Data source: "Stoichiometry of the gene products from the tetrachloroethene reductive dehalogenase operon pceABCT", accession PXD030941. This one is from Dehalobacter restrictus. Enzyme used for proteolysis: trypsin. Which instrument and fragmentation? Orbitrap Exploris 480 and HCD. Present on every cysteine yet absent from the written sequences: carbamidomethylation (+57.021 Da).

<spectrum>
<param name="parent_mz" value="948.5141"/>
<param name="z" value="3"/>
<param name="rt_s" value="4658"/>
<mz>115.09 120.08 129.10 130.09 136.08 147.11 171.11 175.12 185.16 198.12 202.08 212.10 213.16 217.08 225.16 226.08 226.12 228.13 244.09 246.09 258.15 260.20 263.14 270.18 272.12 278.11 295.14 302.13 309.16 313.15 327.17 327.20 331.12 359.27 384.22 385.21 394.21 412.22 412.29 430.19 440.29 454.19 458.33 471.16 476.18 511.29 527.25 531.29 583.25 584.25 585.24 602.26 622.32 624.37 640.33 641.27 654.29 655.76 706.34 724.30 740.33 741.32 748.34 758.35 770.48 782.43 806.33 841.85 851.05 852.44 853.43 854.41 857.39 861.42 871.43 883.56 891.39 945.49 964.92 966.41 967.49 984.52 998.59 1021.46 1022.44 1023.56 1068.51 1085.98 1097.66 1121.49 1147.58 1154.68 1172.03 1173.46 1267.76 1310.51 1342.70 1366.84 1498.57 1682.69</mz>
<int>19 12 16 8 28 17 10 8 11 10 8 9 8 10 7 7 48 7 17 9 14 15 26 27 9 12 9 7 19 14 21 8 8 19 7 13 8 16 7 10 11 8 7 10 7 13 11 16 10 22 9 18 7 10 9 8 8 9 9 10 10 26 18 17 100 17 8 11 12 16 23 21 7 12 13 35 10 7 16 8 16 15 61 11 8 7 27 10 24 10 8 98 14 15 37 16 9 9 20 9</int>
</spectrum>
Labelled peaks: 129.10 y1-18, 130.09 y1-17, 136.08 Imm-Y, 147.11 y1, 171.11 int. LG, 185.16 int. VL-28, 202.08 int. NS, 212.10 int. PN, 213.16 int. VL, 217.08 int. SE, 226.08 b2-18, 228.13 int. NL, 244.09 b2, 246.09 int. NM, 260.20 y2, 270.18 int. LGV, 272.12 int. GVD, 278.11 int. YN, 295.14 int. PNT-18, 313.15 int. PNT, 331.12 int. NSE, 359.27 y3, 384.22 int. NLGV, 385.21 int. IGVD, 412.22 int. PNTV, 430.19 int. NSEV, 458.33 y4, 471.16 b4-18, 511.29 int. PNTVV, 584.25 b5-18, 602.26 b5, 624.37 int. PNTVVL, 641.27 b6-18, 740.33 b7-18, 741.32 b7-17, 758.35 b7, 770.48 y7, 854.41 b8-17, 871.43 b8, 883.56 y8, 967.49 b9-17, 984.52 b9, 998.59 y9, 1097.66 y10, 1147.58 b10, 1154.68 y11, 1267.76 y12, 1366.84 y13
Matches:
1) ENMNLGVLLYNSEVIGVDLPNTVVLK [0.99]
Modifications: none
Monoisotopic mass: 2842.5150 Da
Precursor error: +1.9 ppm
Share of listed intensity explained: 58%
Cleavages seen: 17 of 25
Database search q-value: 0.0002
Protein's organism: Dehalobacter restrictus
Observed mass: 2842.520 Da
Residues whose order the peaks leave open: E1-N2, M3-L5, G6-V7, N11-E13, P20-T22